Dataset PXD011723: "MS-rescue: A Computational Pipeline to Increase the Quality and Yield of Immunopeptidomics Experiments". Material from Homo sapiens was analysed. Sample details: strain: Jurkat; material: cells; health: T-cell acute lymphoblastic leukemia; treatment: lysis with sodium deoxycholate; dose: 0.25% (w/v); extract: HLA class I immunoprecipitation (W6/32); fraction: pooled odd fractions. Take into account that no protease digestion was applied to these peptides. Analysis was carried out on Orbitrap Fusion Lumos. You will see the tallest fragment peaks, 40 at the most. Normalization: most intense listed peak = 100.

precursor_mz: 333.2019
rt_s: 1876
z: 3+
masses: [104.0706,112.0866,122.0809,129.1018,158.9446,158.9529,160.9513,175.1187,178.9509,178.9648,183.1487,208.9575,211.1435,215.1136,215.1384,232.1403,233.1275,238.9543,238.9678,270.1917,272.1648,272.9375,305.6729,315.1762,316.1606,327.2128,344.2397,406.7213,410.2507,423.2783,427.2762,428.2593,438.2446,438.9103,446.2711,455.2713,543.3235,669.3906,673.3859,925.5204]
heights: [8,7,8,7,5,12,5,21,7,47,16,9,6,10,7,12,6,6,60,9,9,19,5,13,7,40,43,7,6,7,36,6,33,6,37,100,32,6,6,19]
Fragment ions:
y1 175.1187
y2 232.1403
y4 446.2711
y5 543.3235
y5^2 272.1648
b2 270.1917
b3 327.2128
b4 455.2713
y2-17 215.1136
y3-18 315.1762
y3-17 316.1606
y4-18 428.2593
b4-17 438.2446
a4 427.2762
int PL-28 183.1487
int PL 211.1435
int LT 215.1384
immonium R-17 112.0866
Candidate sequences:
#1 RLGQPLTGR	confident
Chemical formula: C42H76N16O12
Theoretical neutral mass: 996.5829 Da
Bond coverage: 6 of 8
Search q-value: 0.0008
Protein: Small ribosomal subunit protein mS39 (PTCD3, Q96EY7)
Organism: Homo sapiens
Observed mass: 996.584 Da